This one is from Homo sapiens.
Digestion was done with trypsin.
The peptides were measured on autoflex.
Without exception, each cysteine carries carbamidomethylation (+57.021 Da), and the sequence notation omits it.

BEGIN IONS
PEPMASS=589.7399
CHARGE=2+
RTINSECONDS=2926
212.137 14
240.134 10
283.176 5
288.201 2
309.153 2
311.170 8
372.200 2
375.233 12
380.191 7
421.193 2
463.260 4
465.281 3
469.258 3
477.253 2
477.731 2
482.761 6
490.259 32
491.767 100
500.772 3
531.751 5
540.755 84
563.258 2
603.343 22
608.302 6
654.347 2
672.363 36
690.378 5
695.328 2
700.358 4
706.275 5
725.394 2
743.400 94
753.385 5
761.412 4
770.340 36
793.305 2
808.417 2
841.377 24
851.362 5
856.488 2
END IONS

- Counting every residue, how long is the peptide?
  10 residues.

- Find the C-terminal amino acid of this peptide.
  R = arginine.

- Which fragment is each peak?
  {"b3-H3PO4": 240.134, "y2": 288.201, "b4-H3PO4": 311.170, "y7-H3PO4 2+": 372.200, "y3": 375.233, "y7 2+": 421.193, "y8 2+": 477.731, "y4": 490.259, "p-H3PO4 2+": 540.755, "y5": 603.343, "y6-H3PO4": 672.363, "b7-H3PO4": 706.275, "y7-H3PO4": 743.400, "y6": 770.340, "b8-H3PO4": 793.305, "y7": 841.377, "y8-H3PO4": 856.488}

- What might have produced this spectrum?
  GS[+79.9663]LAS[+79.9663]LDSLR
Reliability: almost certain